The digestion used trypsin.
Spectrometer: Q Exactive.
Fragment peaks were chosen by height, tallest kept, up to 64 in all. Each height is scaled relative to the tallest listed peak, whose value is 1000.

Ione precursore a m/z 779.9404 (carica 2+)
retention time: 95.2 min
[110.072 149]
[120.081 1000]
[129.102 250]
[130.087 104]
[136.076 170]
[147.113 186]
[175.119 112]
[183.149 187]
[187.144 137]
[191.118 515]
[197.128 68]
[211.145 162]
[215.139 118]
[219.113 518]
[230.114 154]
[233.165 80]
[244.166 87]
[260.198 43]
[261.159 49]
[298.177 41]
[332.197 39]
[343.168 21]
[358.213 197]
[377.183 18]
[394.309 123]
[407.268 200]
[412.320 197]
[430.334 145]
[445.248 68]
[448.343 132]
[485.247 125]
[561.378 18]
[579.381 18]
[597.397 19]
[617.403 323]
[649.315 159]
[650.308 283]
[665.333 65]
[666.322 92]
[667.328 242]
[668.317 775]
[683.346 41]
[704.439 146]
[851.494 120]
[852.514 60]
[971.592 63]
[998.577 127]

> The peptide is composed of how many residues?
13 residues long.

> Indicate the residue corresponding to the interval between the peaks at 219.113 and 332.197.
They sit 113.084 apart, and that matches leucine or isoleucine (L/I) (residue mass 113.084).

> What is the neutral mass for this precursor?
Mass (neutral) 1557.866 Da, computed as (m/z − 1.00728) × 2.

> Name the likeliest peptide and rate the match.
AFLTQFFSPIFLK
Assignment confidence: secure, 99%

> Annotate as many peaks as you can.
| m/z | ion |
|---|---|
| 120.081 | immonium F |
| 219.113 | b2 |
| 191.118 | a2 |
| 617.403 | y5 |
| 129.102 | y1-H2O |
| 407.268 | y3 |
| 358.213 | PIF internal |
| 183.149 | PI-CO internal |
| 147.113 | y1 |
| 211.145 | PI internal |
| 230.114 | TQ internal |
| 704.439 | y6 |
| 187.144 | LT-CO internal |
| 998.577 | y8 |
| 851.494 | y7 |
| 215.139 | LT internal |
| 130.087 | y1-NH3 |
| 233.165 | FL-CO internal |
| 445.248 | FSPI internal |
| 197.128 | LT-H2O internal |
| 261.159 | FL internal |
| 260.198 | y2 |
| 298.177 | SPI internal |
| 332.197 | b3 |
| 377.183 | TQF internal |

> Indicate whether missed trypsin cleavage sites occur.
No.

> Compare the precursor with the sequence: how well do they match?
We calculate m/z 779.9370, so the error is +4.3 ppm.

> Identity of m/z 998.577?
The identity of the m/z 998.577 peak is y8: the last 8 residues (FFSPIFLK), charge 1+.

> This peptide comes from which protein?
GDT1-like protein 4 (At1g25520, Q9C6M1), residues 135 to 147 (not unique: other genes encoding it, 1).